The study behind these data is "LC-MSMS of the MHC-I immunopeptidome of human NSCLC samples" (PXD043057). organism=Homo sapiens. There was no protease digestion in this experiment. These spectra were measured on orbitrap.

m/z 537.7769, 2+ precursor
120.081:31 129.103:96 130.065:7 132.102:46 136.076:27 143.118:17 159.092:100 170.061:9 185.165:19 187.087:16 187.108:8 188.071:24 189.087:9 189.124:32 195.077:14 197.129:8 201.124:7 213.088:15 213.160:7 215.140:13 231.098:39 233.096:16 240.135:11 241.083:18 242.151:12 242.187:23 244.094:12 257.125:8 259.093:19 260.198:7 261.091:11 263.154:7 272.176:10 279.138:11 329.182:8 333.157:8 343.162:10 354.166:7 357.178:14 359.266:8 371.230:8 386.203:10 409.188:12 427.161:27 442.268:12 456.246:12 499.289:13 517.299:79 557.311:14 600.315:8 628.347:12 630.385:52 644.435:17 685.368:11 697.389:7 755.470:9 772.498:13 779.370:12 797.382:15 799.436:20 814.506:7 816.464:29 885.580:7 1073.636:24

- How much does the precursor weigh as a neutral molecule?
  Result 1073.539 Da; calc: (m/z − 1.00728) × 2.

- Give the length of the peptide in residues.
  9 residues.

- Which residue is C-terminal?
  L/I = leucine or isoleucine.

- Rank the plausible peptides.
  EEWLKEAGL
Reliability: very high, 98%

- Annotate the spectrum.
  132.10: y1, 159.09: imm W, 189.12: y2, 231.10: a2, 241.08: b2-H2O, 242.15: y3-H2O, 242.19: int. LK, 259.09: b2, 329.18: int. KEA, 371.23: int. LKE, 386.20: int. KEAG, 427.16: b3-H2O, 442.27: int. LKEA, 499.29: y5-H2O, 517.30: y5, 557.31: int. EWLK, 630.39: y6, 797.38: b6-H2O, 799.44: y7-NH3, 816.46: y7

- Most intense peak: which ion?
  m/z 159.092 is assigned as imm W, that is, the immonium ion of tryptophan.

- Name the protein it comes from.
  Rho GTPase-activating protein 18 (ARHGAP18, Q8N392), residues 111 to 119.

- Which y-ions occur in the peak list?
  y1, y2, y5, y6 and y7.

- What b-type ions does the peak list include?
  b2.